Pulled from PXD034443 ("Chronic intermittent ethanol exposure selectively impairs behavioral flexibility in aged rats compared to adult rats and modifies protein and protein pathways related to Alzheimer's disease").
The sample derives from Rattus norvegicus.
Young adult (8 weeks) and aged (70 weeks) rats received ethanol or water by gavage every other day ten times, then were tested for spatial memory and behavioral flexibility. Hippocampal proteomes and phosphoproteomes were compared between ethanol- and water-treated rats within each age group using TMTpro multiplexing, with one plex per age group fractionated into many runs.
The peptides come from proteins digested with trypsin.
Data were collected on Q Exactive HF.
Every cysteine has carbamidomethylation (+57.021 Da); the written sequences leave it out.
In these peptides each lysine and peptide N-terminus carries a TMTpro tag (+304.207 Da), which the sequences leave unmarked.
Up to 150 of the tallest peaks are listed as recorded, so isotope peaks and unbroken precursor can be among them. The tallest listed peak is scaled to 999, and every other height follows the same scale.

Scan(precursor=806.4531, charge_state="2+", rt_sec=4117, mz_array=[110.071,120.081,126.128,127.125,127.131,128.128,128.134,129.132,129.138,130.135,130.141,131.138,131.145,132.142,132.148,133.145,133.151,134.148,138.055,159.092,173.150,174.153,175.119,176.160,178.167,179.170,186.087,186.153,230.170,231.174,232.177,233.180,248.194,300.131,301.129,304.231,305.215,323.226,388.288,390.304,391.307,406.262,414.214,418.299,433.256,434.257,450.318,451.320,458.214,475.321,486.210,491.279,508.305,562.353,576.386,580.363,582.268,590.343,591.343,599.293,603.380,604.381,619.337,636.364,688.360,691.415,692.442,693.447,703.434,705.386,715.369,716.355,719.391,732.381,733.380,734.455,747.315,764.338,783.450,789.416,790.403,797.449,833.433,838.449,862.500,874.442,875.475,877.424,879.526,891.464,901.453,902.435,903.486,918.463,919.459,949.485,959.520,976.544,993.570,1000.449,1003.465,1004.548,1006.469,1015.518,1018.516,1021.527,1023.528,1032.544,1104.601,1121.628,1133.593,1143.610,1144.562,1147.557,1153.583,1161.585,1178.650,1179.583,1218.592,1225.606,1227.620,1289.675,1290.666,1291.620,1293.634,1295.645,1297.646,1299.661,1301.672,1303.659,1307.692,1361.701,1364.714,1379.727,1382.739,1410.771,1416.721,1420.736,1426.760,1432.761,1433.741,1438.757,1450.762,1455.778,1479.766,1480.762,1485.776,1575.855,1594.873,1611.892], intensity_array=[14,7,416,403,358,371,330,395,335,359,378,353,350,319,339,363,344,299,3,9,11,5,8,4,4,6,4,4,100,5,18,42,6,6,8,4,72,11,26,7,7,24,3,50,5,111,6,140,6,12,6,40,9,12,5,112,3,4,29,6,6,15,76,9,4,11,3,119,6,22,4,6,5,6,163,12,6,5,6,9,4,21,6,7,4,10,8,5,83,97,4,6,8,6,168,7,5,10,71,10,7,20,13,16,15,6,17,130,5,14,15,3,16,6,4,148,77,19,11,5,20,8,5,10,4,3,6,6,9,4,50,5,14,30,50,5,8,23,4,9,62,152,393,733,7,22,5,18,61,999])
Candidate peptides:
#1 EGQNWLEK (very strong, 99%)
Elemental formula: C60[13C]14H116N14[15N]4O21
Precursor error: +0.2 ppm
Bonds covered: 7 of 7
Residues the ladder does not order: none
Peak assignments: 451.320: y1, 580.363: y2, 693.447: y3, 879.526: y4, 993.570: y5, 1121.628: y6, 1178.650: y7, 434.257: b1, 491.279: b2, 619.337: b3, 733.380: b4, 919.459: b5, 1032.544: b6, 1161.585: b7, 562.353: y2-H2O, 862.500: y4-NH3, 976.544: y5-NH3, 1104.601: y6-NH3, 715.369: b4-H2O, 716.355: b4-NH3, 901.453: b5-H2O, 902.435: b5-NH3, 1015.518: b6-NH3, 1144.562: b7-NH3, 406.262: a1, 591.343: a3, 705.386: a4, 891.464: a5, 1004.548: a6, 1133.593: a7, 797.449: prec-H2O++, 1611.892: prec, 300.131: int(GQN), 414.214: int(NWL), 486.210: int(GQNW), 159.092: imm(W), 305.215: cleaved tag, 126.128: reporter ion, 127.125: reporter ion, 127.131: reporter ion, 128.128: reporter ion, 128.134: reporter ion, 129.132: reporter ion, 129.138: reporter ion, 130.135: reporter ion, 130.141: reporter ion, 131.138: reporter ion, 131.145: reporter ion, 132.142: reporter ion, 132.148: reporter ion, 133.145: reporter ion, 133.151: reporter ion, 134.148: reporter ion